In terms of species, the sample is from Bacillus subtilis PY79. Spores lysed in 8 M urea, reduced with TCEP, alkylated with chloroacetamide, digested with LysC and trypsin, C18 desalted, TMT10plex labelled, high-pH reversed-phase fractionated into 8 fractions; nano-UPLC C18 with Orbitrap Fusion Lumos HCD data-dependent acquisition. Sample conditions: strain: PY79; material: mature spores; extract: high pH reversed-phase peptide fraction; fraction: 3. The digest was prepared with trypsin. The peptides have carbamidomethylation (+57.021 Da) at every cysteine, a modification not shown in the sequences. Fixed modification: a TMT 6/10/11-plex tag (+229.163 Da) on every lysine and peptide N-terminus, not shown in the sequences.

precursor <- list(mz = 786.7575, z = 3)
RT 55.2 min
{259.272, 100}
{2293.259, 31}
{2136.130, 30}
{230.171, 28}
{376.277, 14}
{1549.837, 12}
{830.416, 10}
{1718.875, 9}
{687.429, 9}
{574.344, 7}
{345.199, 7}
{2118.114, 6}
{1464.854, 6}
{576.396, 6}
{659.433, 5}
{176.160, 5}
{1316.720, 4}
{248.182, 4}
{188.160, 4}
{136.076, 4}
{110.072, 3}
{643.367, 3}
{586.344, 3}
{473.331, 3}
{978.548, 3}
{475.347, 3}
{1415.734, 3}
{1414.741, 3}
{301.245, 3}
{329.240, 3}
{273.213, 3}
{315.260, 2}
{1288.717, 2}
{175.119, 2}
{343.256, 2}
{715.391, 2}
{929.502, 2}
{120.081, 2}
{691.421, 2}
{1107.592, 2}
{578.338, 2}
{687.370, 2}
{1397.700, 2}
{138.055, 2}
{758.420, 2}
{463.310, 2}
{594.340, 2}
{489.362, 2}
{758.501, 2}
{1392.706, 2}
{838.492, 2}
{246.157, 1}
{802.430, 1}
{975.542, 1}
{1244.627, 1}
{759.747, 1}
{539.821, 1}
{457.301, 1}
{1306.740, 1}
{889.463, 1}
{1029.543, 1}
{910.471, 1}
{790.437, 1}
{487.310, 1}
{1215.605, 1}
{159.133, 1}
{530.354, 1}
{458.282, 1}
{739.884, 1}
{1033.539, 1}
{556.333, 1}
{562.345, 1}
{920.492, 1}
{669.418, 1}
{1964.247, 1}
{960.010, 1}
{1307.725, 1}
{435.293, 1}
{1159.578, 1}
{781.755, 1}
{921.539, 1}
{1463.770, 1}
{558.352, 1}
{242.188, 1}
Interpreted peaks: 120.081 = immonium F | 230.171 = intact tag | 345.199 = b1 | 376.277 = y1 | 458.282 = b2 | 475.347 = y2 | 558.352 = a3 | 576.396 = y3 | 586.344 = b3 | 594.340 = b6++ | 687.370 = b8++ | 691.421 = y4 | 715.391 = b4 | 830.416 = b5 | 838.492 = y5 | 978.548 = y7-CH4SO | 1107.592 = y8-CH4SO | 1288.717 = a7 | 1316.720 = b7 | 1464.854 = y9-CH4SO | 1718.875 = b11-CH4SO
Leading candidate: DLQEDKEGM(+15.99)FDTVK (confidence 90%)
Modified residues: oxidation on M9; Precursor mass error: +4.8 ppm; Matched intensity: 27%; Bond coverage: 13 of 13; Protein's organism: Bacillus subtilis; Order not fixed by the main ion series: none